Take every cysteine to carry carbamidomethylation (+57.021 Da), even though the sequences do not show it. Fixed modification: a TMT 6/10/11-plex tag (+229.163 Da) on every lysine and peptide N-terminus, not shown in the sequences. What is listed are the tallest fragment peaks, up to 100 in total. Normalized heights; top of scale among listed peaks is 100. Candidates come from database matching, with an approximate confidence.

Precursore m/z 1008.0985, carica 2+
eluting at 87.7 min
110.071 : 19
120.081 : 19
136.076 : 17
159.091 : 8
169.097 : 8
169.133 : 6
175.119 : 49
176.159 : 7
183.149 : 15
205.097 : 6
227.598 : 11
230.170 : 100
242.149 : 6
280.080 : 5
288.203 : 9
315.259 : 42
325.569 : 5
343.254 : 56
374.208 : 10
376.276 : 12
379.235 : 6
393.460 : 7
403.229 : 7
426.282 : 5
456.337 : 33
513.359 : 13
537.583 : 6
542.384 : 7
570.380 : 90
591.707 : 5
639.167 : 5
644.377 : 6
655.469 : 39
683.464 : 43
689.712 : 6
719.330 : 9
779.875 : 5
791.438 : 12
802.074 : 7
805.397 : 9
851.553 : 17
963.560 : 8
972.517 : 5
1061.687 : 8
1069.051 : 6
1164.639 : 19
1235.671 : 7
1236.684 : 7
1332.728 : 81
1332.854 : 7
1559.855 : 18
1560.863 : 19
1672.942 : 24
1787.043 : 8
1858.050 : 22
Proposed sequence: ILGGIPAPIYFGALIDR
Reliability: 99%
Other contenders: none close
Mods: only the fixed ones
Bond coverage: 12 of 16
From protein: Solute carrier organic anion transporter family member 1A4 (Slco1a4, Q9EP96)
Protein's organism: Mus musculus
Residues whose order the peaks leave open: P8-I9, G12-L14, I15-D16
Peak annotations: {"immonium F": 120.081, "immonium Y": 136.076, "PA internal": 169.097, "y1": 175.119, "FG internal": 205.097, "whole tag": 230.170, "GAL internal": 242.149, "a1": 315.259, "b1": 343.254, "PIY internal": 374.208, "IPAP internal": 379.235, "y3": 403.229, "b2": 456.337, "b3": 513.359, "a4": 542.384, "b4": 570.380, "y6": 644.377, "a5": 655.469, "b5": 683.464, "y7": 791.438, "b7": 851.553, "b9": 1061.687, "y10": 1164.639, "y11": 1235.671, "y11 13C": 1236.684, "y12": 1332.728, "y15": 1559.855, "y15 13C": 1560.863, "y16": 1672.942}

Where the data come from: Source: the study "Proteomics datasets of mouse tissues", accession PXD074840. This sample is of Mus musculus origin. Recorded for this sample: strain: C57BL/6N; sex: male and female mixed in TMT set. Digested with trypsin. Spectra were recorded on Orbitrap Exploris 240 using HCD fragmentation.